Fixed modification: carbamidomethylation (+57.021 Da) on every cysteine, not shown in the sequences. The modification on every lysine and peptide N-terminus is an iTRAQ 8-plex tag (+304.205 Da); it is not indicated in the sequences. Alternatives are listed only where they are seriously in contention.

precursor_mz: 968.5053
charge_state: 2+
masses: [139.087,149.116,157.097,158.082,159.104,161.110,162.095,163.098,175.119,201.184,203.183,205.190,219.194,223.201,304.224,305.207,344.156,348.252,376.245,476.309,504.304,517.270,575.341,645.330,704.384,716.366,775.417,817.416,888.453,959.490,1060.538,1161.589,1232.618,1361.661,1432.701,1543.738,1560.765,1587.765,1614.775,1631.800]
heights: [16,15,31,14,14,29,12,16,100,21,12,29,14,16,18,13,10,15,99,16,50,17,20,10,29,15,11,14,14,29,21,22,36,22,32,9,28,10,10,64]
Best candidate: AQAEATTAATAQGVADR
Reliability: 99%
Alternatives: none
Modifications: only the fixed ones; Mass error: -0.2 ppm; Intensity explained: 67%; Bonds covered: 13 of 16; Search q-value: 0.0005; Protein: 60S ribosomal protein L7 (PTTT1_LOCUS23247, A0A8J9T5X0); Position in protein: 20-36; Organism: Phaeodactylum tricornutum; Neutral mass: 1934.996 Da; Stretches of unproven order: G13-D16
Explained peaks:
* 157.097 = internal-GV
* 175.119 = y1
* 344.156 = y3-17
* 348.252 = a1
* 376.245 = b1
* 476.309 = a2
* 504.304 = b2
* 517.270 = y5
* 575.341 = b3
* 645.330 = y6
* 704.384 = b4
* 716.366 = y7
* 775.417 = b5
* 817.416 = y8
* 888.453 = y9
* 959.490 = y10
* 1060.538 = y11
* 1161.589 = y12
* 1232.618 = y13
* 1361.661 = y14
* 1432.701 = y15
* 1543.738 = y16-17
* 1560.765 = y16

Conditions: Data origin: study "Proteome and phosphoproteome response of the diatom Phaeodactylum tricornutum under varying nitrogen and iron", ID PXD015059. Organism of origin: Phaeodactylum tricornutum. Sample details: material: cells. Cleaved with trypsin. Spectra from LTQ Orbitrap Velos.